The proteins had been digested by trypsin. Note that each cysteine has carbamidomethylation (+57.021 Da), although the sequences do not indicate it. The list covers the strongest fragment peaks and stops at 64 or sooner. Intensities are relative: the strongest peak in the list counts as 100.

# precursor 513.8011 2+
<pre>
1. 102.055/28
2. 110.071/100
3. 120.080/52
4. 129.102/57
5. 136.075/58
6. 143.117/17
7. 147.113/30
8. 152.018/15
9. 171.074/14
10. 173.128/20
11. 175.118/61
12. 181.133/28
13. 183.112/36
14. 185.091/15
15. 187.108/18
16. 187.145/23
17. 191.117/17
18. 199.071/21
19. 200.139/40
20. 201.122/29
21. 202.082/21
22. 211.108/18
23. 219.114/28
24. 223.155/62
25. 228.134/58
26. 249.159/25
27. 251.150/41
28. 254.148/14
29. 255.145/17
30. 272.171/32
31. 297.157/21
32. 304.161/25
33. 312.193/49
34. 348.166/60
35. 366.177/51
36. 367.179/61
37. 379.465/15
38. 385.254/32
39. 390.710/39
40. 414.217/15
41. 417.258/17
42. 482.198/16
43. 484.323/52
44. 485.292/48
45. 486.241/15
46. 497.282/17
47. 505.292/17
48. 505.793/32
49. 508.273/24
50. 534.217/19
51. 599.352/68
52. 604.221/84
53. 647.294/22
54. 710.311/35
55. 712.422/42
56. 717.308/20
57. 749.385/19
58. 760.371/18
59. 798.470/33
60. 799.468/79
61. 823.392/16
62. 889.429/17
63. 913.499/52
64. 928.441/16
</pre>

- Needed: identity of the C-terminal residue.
  Arginine, i.e. R.

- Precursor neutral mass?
  1025.588 Da; that is (m/z − 1.00728) times 2.

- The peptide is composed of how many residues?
  It has 9 residues.

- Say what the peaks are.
  y1 +R = 175.12; y3 +PI = 385.25; y4 +V = 484.32; y5 +D = 599.35; y6 +I = 712.42; y7 +S = 799.47; y8 +N = 913.50; b2 +IN = 228.13; b2-NH3 = 211.11; b3-H2O = 297.16; a2 = 200.14; prec-NH3 2+ = 505.29

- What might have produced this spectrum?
  INSIDVPIR
Certainty: 98%

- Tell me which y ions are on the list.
  y1, y3, y4, y5, y6, y7 and y8.